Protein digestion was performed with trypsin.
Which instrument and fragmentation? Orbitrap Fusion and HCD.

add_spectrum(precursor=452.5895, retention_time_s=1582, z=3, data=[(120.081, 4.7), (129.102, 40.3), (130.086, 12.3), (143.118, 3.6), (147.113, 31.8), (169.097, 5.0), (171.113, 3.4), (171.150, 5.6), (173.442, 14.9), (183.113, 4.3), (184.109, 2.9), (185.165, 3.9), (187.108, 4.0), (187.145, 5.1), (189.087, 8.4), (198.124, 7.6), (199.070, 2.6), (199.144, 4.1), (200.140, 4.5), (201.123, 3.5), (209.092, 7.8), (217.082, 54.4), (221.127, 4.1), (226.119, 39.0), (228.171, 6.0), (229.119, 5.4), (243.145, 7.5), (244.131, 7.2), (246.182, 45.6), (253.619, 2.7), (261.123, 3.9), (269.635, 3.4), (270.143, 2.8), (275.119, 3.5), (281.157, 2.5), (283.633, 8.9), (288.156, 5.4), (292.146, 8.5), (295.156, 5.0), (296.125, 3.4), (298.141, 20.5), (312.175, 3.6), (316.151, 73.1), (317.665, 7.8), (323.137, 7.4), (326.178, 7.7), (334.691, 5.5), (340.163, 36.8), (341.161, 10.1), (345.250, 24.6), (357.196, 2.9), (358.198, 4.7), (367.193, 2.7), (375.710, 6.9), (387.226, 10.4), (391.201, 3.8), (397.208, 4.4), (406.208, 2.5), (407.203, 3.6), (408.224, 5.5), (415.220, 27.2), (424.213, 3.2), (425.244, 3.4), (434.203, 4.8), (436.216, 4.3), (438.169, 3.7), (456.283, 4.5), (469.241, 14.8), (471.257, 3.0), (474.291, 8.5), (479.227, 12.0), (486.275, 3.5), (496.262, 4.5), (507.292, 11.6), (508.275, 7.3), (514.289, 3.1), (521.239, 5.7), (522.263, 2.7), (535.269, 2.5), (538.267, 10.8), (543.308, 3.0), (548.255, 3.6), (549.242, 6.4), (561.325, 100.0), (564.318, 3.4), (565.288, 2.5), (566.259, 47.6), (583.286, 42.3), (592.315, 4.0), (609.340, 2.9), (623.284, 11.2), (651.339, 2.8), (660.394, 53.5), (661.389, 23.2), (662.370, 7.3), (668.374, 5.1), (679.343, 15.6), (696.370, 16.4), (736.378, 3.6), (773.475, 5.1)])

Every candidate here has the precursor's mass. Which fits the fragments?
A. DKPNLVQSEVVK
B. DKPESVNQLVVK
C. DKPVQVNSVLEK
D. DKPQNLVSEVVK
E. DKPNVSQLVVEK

Best fit: D
How many b and y ions does each candidate match? 6 for A, 4 for B, 2 for C, 12 for D and 3 for E.

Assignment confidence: 0.99
Marked peaks: [(129.10, "y1-H2O"), (130.09, "y1-NH3"), (147.11, "y1"), (169.10, "int. VS-H2O"), (171.15, "int. VV-CO"), (187.11, "int. VS"), (189.09, "int. SE-CO"), (199.07, "int. SE-H2O"), (199.14, "int. VV"), (201.12, "int. EV-CO"), (217.08, "int. SE"), (226.12, "b2-H2O"), (228.17, "y2-H2O"), (229.12, "int. EV"), (244.13, "b2"), (246.18, "y2"), (283.63, "b5-NH3 2+"), (292.15, "b5 2+"), (298.14, "int. VSE-H2O"), (316.15, "int. VSE"), (340.16, "int. PQN"), (345.25, "y3"), (415.22, "int. VSEV"), (456.28, "y4-H2O"), (469.24, "b4"), (474.29, "y4"), (561.33, "y5"), (566.26, "b5-NH3"), (583.29, "b5"), (660.39, "y6"), (668.37, "a6"), (679.34, "b6-NH3"), (696.37, "b6"), (773.48, "y7")]